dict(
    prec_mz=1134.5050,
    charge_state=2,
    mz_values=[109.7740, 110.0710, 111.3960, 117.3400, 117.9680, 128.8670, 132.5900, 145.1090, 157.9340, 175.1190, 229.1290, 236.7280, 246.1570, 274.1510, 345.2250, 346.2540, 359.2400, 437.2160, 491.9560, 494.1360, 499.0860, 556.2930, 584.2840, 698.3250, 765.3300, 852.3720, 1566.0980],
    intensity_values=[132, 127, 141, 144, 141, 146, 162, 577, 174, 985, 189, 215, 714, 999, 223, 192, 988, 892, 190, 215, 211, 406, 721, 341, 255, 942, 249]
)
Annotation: y1 +R at 175.1190, y2 +A at 246.1570, y3 +L at 359.2400, y6 +C[Carbamidomethyl]MD at 765.3300, y7 +S at 852.3720, b1 +[iTRAQ4plex]-E at 274.1510, b2 +Y at 437.2160, b3 +F at 584.2840, b4 +N at 698.3250, y2-NH3 at 229.1290, a3 at 556.2930, internal DSC[Carbamidomethyl]M at 494.1360, intact tag at 145.1090
Assignment: [iTRAQ4plex]-EYFNSSTNLTDSC[Carbamidomethyl]MDLAR, high, 99%
Formula: C91[13C]3H146N25[15N]O35S2; Calculated monoisotopic mass: 2266.9956 Da; Precursor error: -0.1 ppm; Explained intensity: 77%; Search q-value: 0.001; From protein: Neuroblastoma amplified sequence (Nbas, E9Q411); Residues: 1179-1196; Measured neutral mass: 2266.995 Da

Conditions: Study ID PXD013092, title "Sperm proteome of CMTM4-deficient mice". The material is from Mus musculus. enzyme=trypsin. The peptides were measured on Q Exactive.